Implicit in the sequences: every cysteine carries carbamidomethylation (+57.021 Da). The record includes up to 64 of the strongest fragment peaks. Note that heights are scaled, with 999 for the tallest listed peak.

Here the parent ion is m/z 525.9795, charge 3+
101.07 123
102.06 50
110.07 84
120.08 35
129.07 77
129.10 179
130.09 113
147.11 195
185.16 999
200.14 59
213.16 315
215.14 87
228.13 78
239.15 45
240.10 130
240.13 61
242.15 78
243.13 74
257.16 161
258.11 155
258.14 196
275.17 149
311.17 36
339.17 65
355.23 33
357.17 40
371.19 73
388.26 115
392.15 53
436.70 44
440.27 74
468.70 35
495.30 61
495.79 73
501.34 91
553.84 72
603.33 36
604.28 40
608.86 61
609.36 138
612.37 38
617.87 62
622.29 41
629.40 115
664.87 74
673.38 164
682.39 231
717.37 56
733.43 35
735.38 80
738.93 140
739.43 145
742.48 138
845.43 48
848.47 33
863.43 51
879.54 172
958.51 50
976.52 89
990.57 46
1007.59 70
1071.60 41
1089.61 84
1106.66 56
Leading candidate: VLEQVQHIQLLQK, 99%
Modified residues: none
Formula: C71H122N20O20
Theoretical neutral mass: 1574.9144 Da
Explained intensity: 81%
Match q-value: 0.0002
Order not fixed by the main ion series: none
Fragment matches:
185.16 → a2
213.16 → b2
682.39 → y11(2+)
258.14 → y2-NH3
147.11 → y1
129.10 → y1-H2O
879.54 → y7
673.38 → y11-H2O(2+)
257.16 → y2-H2O
258.11 → EQ internal
275.17 → y2
739.43 → y12(2+) M+1
738.93 → y12(2+)
609.36 → y10-NH3(2+)
742.48 → y6
240.10 → EQ-H2O internal
101.07 → Imm-Q
629.40 → y5
388.26 → y3
130.09 → y1-NH3
501.34 → y4
215.14 → LE-CO internal
110.07 → Imm-H
228.13 → QV internal
242.15 → IQ internal
243.13 → LE internal
440.27 → y7(2+)
495.79 → y8-NH3(2+)
371.19 → LEQ internal
553.84 → y9(2+)
1007.59 → y8
339.17 → EQV-H2O internal
617.87 → y10(2+)
200.14 → QV-CO internal
1106.66 → y9
102.06 → Imm-E
990.57 → y8-NH3
357.17 → EQV internal
612.37 → y5-NH3
355.23 → IQL internal

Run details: The sample was prepared from Felis catus. The digesting enzyme was trypsin. These are HCD spectra acquired on Q Exactive.